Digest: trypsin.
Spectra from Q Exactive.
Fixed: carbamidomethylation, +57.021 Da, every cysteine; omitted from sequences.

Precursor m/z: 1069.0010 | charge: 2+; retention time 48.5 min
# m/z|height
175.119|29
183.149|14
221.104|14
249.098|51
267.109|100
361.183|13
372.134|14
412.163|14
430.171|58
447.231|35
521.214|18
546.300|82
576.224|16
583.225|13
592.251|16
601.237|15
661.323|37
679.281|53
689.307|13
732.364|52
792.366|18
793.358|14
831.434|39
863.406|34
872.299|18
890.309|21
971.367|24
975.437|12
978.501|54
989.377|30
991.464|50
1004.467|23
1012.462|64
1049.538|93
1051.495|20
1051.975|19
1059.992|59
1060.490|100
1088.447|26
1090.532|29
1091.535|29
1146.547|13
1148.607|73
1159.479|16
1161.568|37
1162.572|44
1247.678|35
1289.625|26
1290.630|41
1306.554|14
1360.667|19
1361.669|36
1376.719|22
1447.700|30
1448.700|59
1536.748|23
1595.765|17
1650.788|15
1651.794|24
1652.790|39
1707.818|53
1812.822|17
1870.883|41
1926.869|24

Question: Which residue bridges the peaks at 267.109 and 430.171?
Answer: With a residue mass of 163.063, tyrosine (Y) matches the gap of 163.062.

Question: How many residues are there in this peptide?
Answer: 19 residues in total.

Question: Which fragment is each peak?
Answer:
175.119 y1
447.231 y4
546.300 y5
661.323 y6
732.364 y7
831.434 y8
978.501 y9
1049.538 y10
1148.607 y11
1247.678 y12
1376.719 y13
1536.748 y14
1650.788 y15
1707.818 y16
1870.883 y17
1004.467 y18 2+
267.109 b2
430.171 b3
601.237 b5
890.309 b7
989.377 b8
1088.447 b9
1159.479 b10
1306.554 b11
249.098 b2-H2O
412.163 b3-H2O
583.225 b5-H2O
872.299 b7-H2O
971.367 b8-H2O
1059.992 parent-H2O 2+
1060.490 parent-H2O 2+ iso1
1651.794 y15 iso1
1652.790 y15 iso2

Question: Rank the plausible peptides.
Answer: EHYGNCEVVAFVADVGQSR (prob. 90%)